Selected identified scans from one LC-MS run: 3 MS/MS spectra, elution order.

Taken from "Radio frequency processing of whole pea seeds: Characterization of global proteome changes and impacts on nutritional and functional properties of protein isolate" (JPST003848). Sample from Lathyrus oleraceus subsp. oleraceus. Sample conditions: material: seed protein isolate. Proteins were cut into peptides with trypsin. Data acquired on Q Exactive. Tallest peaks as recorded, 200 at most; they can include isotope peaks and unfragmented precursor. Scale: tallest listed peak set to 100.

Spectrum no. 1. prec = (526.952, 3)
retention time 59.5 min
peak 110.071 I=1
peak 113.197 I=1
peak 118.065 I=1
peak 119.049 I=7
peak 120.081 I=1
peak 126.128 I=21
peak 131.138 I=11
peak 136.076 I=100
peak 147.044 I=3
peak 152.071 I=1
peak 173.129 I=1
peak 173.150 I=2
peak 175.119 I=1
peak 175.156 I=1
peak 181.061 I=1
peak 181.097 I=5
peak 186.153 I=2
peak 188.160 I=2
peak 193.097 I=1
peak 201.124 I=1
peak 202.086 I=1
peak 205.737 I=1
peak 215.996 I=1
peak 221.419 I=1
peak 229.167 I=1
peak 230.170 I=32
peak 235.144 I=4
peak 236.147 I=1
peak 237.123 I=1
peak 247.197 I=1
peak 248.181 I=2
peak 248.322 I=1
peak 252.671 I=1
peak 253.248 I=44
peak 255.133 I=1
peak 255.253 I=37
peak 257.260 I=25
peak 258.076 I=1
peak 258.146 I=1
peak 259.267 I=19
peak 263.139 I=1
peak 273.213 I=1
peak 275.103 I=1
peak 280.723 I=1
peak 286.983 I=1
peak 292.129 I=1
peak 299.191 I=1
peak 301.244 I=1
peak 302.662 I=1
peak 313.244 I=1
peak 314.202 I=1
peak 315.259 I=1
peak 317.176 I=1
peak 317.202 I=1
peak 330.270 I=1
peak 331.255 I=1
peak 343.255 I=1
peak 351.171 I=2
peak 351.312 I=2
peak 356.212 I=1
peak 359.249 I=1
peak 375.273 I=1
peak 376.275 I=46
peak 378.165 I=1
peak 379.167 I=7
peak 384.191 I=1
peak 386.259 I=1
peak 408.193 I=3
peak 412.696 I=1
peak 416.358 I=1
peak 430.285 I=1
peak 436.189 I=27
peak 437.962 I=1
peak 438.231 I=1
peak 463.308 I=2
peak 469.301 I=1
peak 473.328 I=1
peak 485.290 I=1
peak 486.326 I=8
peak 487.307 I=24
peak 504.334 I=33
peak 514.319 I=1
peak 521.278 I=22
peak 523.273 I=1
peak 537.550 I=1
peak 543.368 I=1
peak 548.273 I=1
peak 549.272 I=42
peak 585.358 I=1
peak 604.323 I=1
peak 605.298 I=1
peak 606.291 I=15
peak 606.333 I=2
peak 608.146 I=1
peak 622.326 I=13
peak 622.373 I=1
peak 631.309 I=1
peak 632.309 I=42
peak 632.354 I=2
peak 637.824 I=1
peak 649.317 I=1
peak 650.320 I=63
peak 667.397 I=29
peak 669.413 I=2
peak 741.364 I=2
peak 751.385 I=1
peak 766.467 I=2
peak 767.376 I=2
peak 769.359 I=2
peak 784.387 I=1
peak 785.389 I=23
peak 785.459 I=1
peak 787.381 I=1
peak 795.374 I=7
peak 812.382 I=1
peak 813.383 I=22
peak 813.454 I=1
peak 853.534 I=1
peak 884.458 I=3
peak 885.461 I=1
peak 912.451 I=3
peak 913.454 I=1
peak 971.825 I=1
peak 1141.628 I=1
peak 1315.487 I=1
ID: [+229.1629]-C[+45.9877]GLTYVYQK[+229.1629]
Match confidence: highly likely, 90%
What each peak is:
- 126.128: reporter ion
- 131.138: reporter ion
- 136.076: imm. Y
- 230.170: tag ion
- 235.144: int. YV-CO
- 236.147: int. YV-CO+i
- 252.671: y2^2
- 263.139: int. YV
- 292.129: int. YQ
- 351.171: a1
- 359.249: y1-NH3
- 376.275: y1
- 379.167: b1
- 408.193: a2
- 436.189: b2
- 486.326: y2-H2O
- 487.307: y2-NH3
- 504.334: y2
- 521.278: p-NH3^3
- 549.272: b3
- 622.326: a4
- 632.309: b4-H2O
- 650.320: b4
- 667.397: y3
- 766.467: y4
- 785.389: a5
- 795.374: b5-H2O
- 813.383: b5
- 884.458: a6
- 885.461: a6+i
- 912.451: b6
- 913.454: b6+i

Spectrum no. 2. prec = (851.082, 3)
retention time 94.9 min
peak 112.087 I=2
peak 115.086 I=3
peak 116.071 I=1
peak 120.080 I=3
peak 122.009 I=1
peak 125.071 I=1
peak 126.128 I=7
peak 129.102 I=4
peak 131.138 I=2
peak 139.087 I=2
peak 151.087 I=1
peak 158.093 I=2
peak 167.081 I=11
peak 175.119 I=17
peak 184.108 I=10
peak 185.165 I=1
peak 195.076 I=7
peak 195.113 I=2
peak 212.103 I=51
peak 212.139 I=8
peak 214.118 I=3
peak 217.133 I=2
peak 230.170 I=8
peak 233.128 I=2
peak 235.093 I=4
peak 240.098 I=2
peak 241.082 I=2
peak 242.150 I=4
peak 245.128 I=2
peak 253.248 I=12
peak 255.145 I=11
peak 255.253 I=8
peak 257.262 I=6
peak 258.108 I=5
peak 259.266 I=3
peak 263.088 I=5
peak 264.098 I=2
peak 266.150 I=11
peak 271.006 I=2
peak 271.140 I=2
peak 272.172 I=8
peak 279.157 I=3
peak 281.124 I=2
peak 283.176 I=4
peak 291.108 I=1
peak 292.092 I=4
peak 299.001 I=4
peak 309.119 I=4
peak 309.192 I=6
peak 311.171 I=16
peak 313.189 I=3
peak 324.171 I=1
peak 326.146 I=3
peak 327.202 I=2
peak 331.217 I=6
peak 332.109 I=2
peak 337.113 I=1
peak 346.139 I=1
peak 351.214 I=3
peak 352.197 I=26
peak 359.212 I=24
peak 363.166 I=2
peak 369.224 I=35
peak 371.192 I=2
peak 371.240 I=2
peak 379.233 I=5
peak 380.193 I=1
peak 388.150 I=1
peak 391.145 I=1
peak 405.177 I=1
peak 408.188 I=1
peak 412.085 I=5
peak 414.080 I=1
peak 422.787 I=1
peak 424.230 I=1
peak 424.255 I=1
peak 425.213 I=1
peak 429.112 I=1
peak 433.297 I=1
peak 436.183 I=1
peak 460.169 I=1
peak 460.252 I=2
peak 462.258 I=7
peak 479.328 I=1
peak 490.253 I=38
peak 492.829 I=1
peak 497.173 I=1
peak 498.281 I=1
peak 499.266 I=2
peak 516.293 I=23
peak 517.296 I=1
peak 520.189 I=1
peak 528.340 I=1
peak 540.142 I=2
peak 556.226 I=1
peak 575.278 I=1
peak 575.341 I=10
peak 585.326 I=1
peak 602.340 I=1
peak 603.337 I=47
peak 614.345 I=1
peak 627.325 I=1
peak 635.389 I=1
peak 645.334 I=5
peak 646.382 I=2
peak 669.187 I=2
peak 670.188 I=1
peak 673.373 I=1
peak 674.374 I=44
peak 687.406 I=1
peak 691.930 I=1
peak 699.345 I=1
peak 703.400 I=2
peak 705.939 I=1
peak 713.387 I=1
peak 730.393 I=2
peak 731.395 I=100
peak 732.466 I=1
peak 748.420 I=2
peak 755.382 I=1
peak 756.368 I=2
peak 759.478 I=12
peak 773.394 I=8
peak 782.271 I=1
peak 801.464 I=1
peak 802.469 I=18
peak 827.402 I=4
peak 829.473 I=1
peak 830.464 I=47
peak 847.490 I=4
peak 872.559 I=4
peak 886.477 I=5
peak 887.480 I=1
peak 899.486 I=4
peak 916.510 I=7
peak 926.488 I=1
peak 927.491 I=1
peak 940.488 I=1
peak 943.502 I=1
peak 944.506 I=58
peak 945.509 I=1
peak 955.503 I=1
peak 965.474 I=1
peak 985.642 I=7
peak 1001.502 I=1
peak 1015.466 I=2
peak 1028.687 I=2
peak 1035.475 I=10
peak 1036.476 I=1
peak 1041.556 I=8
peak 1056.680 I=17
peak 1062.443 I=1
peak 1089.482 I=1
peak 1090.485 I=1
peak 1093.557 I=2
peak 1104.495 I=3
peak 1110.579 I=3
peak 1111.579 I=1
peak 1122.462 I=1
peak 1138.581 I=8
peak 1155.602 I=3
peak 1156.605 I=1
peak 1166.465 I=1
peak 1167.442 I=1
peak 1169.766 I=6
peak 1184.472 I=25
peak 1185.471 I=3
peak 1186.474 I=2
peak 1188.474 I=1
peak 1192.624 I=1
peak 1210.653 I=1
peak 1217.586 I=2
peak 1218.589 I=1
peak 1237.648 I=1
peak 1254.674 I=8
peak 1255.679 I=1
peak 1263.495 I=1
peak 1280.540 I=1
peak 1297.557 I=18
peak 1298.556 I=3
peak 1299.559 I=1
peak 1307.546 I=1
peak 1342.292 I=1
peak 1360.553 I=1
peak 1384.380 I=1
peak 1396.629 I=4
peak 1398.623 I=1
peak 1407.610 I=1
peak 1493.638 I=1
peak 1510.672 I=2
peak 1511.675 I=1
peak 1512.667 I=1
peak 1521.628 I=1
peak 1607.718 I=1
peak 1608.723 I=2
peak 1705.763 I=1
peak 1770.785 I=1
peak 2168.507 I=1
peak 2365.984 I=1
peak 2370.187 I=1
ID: [+229.1629]-EMLAGVNPNVIC[+45.9877]C[+45.9877]LQEFPPR
Match confidence: highly likely, 90%
What each peak is:
- 112.087: imm. R-NH3
- 120.080: imm. F
- 126.128: reporter ion
- 131.138: reporter ion
- 158.093: y1-NH3
- 175.119: y1
- 184.108: int. NP-CO
- 195.113: int. PP
- 212.103: int. NP
- 214.118: int. VN
- 217.133: int. FP-CO
- 230.170: tag ion
- 235.093: int. IC[+45.9877]-CO
- 240.098: int. QE-H2O
- 242.150: int. LQ
- 245.128: int. FP
- 255.145: y2-NH3
- 258.108: int. QE
- 263.088: int. IC[+45.9877]
- 271.006: int. C[+45.9877]C[+45.9877]-CO
- 271.140: int. GVN
- 272.172: y2
- 299.001: int. C[+45.9877]C[+45.9877]
- 311.171: int. VNP
- 326.146: int. NPN
- 327.202: int. NVI
- 331.217: a1
- 351.214: y3-H2O
- 352.197: y3-NH3
- 359.212: b1
- 369.224: y3
- 371.192: int. LQE
- 391.145: int. C[+45.9877]LQ
- 405.177: int. QEF
- 412.085: int. IC[+45.9877]C[+45.9877]
- 424.255: int. PNVI
- 425.213: int. VNPN
- 462.258: a2
- 490.253: b2
- 498.281: y4-H2O
- 499.266: y4-NH3
- 516.293: y4
- 517.296: y4+i
- 520.189: int. C[+45.9877]LQE
- 540.142: int. C[+45.9877]C[+45.9877]LQ
- 575.341: a3
- 585.326: b3-H2O
- 603.337: b3
- 627.325: y5-H2O
- 645.334: y5
- 646.382: a4
- 674.374: b4
- 703.400: a5
- 713.387: b5-H2O
- 731.395: b5
- 755.382: y6-H2O
- 756.368: y6-NH3
- 773.394: y6
- 802.469: a6
- 830.464: b6
- 886.477: y7
- 887.480: y7+i
- 916.510: a7
- 926.488: b7-H2O
- 927.491: b7-H2O+i
- 944.506: b7
- 945.509: b7+i
- 1035.475: y8
- 1036.476: y8+i
- 1041.556: b8
- 1138.581: b9-NH3
- 1155.602: b9
- 1156.605: b9+i
- 1166.465: y9-H2O
- 1167.442: y9-NH3
- 1184.472: y9
- 1185.471: y9+i
- 1186.474: y9+2i
- 1237.648: b10-NH3
- 1254.674: b10
- 1255.679: b10+i
- 1280.540: y10-NH3
- 1297.557: y10
- 1298.556: y10+i
- 1299.559: y10+2i
- 1396.629: y11
- 1493.638: y12-NH3
- 1510.672: y12
- 1511.675: y12+i
- 1512.667: y12+2i
- 1607.718: y13
- 1608.723: y13+i

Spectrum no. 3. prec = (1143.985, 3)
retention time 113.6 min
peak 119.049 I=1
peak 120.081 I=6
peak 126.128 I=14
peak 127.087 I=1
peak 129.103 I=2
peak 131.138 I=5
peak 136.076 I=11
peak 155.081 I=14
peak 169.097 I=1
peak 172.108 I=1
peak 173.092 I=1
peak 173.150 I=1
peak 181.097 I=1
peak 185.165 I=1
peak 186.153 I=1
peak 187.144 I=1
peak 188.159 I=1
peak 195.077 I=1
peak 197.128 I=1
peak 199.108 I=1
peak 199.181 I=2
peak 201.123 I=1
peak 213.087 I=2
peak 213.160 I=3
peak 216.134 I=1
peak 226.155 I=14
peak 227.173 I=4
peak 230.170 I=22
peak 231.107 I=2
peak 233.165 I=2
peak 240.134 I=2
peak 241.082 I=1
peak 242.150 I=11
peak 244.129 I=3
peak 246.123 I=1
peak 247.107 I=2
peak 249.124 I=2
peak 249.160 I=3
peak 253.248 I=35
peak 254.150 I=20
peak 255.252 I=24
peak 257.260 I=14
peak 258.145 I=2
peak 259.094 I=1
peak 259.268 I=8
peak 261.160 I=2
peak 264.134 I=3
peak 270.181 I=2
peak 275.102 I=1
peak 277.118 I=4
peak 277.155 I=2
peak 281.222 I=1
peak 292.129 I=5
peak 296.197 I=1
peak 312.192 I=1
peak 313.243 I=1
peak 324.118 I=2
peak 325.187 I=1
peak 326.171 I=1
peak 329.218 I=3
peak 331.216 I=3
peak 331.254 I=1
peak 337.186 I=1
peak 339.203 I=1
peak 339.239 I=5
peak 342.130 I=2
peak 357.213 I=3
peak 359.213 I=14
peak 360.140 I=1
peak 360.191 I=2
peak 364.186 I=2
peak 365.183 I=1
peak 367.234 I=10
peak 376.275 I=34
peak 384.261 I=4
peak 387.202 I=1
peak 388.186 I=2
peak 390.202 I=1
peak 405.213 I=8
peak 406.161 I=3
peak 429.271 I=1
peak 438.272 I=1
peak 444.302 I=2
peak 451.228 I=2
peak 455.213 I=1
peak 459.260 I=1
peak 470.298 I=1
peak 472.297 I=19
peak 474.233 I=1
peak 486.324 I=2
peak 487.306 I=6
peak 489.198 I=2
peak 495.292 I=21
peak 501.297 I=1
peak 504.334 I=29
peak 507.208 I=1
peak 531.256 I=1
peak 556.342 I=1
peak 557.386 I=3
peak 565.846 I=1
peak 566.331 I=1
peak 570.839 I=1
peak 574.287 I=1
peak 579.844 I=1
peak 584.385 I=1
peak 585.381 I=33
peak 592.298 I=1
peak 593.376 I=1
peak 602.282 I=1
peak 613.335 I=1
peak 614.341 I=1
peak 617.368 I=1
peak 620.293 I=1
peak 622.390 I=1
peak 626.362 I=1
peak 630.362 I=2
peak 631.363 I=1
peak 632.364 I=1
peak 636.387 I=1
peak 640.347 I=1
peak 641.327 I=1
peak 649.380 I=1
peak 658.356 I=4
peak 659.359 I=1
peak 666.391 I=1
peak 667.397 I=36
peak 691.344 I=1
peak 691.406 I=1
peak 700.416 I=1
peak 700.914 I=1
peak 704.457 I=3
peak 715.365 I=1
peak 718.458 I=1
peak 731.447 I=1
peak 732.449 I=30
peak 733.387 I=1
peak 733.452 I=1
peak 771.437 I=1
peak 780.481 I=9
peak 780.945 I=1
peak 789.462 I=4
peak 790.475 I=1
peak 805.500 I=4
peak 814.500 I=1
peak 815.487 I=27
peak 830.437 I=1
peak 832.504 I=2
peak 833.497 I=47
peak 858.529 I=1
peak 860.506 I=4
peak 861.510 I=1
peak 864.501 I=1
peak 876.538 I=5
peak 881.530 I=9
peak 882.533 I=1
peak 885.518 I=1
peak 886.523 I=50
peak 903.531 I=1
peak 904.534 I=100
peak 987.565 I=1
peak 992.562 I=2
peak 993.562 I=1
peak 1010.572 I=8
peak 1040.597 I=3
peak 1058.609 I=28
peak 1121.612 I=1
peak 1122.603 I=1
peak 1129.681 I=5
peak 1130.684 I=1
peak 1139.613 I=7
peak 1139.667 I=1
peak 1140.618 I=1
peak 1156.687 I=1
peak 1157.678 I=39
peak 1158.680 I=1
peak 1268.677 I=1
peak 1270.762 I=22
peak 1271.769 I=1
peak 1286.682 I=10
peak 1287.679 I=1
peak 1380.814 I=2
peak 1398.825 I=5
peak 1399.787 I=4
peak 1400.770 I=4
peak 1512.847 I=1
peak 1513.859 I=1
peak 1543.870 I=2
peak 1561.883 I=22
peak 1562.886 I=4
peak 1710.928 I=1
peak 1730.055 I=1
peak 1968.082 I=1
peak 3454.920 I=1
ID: [+229.1629]-ELLFTAPGVLQYLSGVILFEETLYQK[+229.1629]
Match confidence: almost certain, 99%
What each peak is:
- 120.081: imm. F
- 126.128: reporter ion
- 127.087: int. PG-CO
- 131.138: reporter ion
- 136.076: imm. Y
- 155.081: int. PG
- 169.097: int. AP
- 173.092: int. TA
- 185.165: int. VL-CO
- 199.181: int. LL-CO
- 201.123: int. LS
- 213.160: int. VL
- 227.173: int. LL
- 230.170: tag ion
- 233.165: int. LF-CO
- 240.134: int. LSG-H2O
- 241.082: int. EE-H2O
- 242.150: int. LQ
- 244.129: int. SGV
- 249.124: int. FT
- 249.160: int. YL-CO
- 254.150: int. PGV
- 258.145: int. LSG
- 259.094: int. EE
- 261.160: int. LF
- 264.134: int. QY-CO
- 270.181: int. GVL
- 277.118: int. FE
- 277.155: int. YL
- 292.129: int. QY
- 325.187: int. APGV
- 331.216: a1
- 342.130: int. EET-H2O
- 357.213: int. LSGV
- 359.213: b1
- 360.140: int. EET
- 364.186: int. YLS
- 367.234: int. PGVL
- 376.275: y1
- 390.202: int. LFE
- 405.213: int. LQY
- 406.161: int. FEE
- 444.302: a2
- 472.297: b2
- 486.324: y2-H2O
- 487.306: y2-NH3
- 495.292: int. PGVLQ
- 504.334: y2
- 507.208: int. FEET
- 557.386: a3
- 585.381: b3
- 658.356: int. PGVLQY
- 659.359: int. PGVLQY+i
- 667.397: y3
- 704.457: a4
- 732.449: b4
- 733.452: b4+i
- 780.481: y4
- 805.500: a5
- 815.487: b5-H2O
- 833.497: b5
- 864.501: y5-NH3
- 876.538: a6
- 881.530: y5
- 882.533: y5+i
- 886.523: b6-H2O
- 904.534: b6
- 992.562: y6-H2O
- 993.562: y6-H2O+i
- 1010.572: y6
- 1040.597: b8-H2O
- 1058.609: b8
- 1121.612: y7-H2O
- 1129.681: a9
- 1130.684: a9+i
- 1139.613: y7
- 1139.667: b9-H2O
- 1140.618: y7+i
- 1157.678: b9
- 1158.680: b9+i
- 1268.677: y8-H2O
- 1270.762: b10
- 1271.769: b10+i
- 1286.682: y8
- 1287.679: y8+i
- 1380.814: b11-H2O
- 1398.825: b11
- 1512.847: y10
- 1513.859: y10+i
- 1543.870: b12-H2O
- 1561.883: b12
- 1562.886: b12+i